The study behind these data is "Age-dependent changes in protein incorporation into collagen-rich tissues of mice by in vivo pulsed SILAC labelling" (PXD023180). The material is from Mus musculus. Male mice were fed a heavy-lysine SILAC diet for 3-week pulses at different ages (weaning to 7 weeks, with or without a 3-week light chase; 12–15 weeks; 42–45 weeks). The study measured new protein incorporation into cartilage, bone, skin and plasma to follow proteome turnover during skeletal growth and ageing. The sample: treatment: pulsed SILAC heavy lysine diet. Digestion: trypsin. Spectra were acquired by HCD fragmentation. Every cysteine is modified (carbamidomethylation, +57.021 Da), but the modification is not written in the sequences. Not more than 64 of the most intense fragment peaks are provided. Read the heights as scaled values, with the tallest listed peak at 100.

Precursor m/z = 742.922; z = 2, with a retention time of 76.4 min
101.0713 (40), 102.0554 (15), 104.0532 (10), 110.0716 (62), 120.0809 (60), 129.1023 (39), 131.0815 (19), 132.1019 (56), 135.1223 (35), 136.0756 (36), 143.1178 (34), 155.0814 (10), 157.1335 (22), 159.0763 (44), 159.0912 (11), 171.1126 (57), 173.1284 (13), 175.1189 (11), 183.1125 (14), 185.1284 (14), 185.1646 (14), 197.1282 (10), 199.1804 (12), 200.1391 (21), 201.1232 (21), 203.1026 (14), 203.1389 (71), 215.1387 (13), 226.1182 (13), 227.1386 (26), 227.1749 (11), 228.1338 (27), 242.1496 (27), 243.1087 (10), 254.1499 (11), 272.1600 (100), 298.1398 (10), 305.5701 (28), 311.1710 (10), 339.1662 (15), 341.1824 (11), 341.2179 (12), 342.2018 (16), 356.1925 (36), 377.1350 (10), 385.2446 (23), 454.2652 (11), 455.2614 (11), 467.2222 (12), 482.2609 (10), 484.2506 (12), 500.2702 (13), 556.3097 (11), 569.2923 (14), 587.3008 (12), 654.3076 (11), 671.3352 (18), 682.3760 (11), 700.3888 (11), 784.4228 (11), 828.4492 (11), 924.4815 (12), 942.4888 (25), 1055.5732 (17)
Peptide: SALLDSIQNLQVAL, probability 99%
Chemical formula: C65H113N17O22 | Protein's organism: Mus musculus | Stretches of unproven order: S1-A2, Q11-V12
What each peak is: 272.1600: b3, 203.1389: y2, 132.1019: y1, 159.0763: b2, 101.0713: imm. Q, 356.1925: int IQN, 942.4888: b9, 385.2446: b4, 131.0815: a2, 1055.5732: b10, 342.2018: int LLD, 569.2923: b6-H2O, 185.1284: y2-H2O, 500.2702: b5, 341.2179: int LQV, 484.2506: int QNLQ, 924.4815: b9-H2O, 587.3008: b6, 455.2614: int NLQV, 700.3888: b7, 254.1499: b3-H2O, 828.4492: b8, 682.3760: b7-H2O, 482.2609: b5-H2O